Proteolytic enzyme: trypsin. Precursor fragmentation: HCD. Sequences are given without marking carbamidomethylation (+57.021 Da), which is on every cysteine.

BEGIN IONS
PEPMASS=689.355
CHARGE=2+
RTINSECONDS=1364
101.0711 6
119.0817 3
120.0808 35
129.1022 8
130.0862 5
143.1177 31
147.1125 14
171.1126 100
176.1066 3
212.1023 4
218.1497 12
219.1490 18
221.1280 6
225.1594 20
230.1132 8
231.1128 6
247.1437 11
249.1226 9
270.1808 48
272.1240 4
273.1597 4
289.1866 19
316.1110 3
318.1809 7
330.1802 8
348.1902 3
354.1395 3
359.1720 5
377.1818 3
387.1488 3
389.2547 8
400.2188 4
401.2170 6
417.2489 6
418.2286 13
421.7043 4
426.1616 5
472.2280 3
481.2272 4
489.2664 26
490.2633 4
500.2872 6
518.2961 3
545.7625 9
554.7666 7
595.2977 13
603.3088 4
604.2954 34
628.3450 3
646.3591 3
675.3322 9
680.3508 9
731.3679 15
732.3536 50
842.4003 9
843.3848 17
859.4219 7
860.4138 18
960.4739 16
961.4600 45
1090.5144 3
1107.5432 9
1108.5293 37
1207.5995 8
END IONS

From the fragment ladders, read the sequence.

The precursor has m/z 689.355 and charge 2+, which gives a neutral mass of 1376.695 Da.

y fragments, read from the C-terminus, starting with one water and one proton (19.018):
y1 147.1125: +128.0947 = K
y2 218.1497: +71.0372 = A
y3 289.1866: +71.0369 = A
y4 418.2286: +129.0420 = E
y5 489.2664: +71.0378 = A
y6 604.2954: +115.0290 = possibly D
y7 675.3322: +71.0368 = A
y8 732.3536: +57.0214 = G
y9 860.4138: +128.0602 = Q
y10 961.4600: +101.0462 = T
y11 1108.5293: +147.0693 = F
y12 1207.5995: +99.0702 = V
What is left from the last y ion to MH+: 170.10 = maybe A + V, or G + L/I; order not shown

Beginning at a proton (1.007), read the b ions from the N-terminus:
b2 171.1126: +170.1053 = maybe A + V, or G + L/I; order not shown
b3 270.1808: +99.0682 = V
b4 417.2489: +147.0681 = F
b5 518.2961: +101.0472 = T
b6 646.3591: +128.0630 = Q
b ion 960.4739: +314.1148 = residues not identified by this step

Partial sequence: <170.1053>VFTQGA<115.0290>AEAAK.

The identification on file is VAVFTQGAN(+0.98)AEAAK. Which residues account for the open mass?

- VA: calculated 170.106, observed 170.1053
- N(+0.98): calculated 115.027, observed 115.0290
Calculated mass 1376.694 Da; observed 1376.695 Da.

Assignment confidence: fairly confident
Ion assignments:
147.11  y1
218.15  y2
289.19  y3
418.23  y4
489.27  y5
604.30  y6
675.33  y7
732.35  y8
860.41  y9
961.46  y10
481.23  y10++
1108.53  y11
554.77  y11++
1207.60  y12
171.11  b2
270.18  b3
417.25  b4
518.30  b5
646.36  b6
960.47  b10
129.10  y1-H2O
130.09  y1-NH3
400.22  y4-H2O
842.40  y9-H2O
843.38  y9-NH3
421.70  y9-H2O++
472.23  y10-H2O++
1090.51  y11-H2O
545.76  y11-H2O++
595.30  y12-H2O++
500.29  b5-H2O
628.35  b6-H2O
143.12  a2
389.25  a4
680.35  prec-H2O++
212.10  internal TQ-H2O
219.15  internal VF-CO
221.13  internal FT-CO
230.11  internal TQ
231.11  internal FT-H2O
247.14  internal VF
249.12  internal FT
272.12  internal AEA
316.11  internal N(+0.98)AE
318.18  internal AVF
330.18  internal VFT-H2O
348.19  internal VFT
359.17  internal FTQ-H2O
377.18  internal FTQ
387.15  internal AN(+0.98)AE
101.07  imm Q
120.08  imm F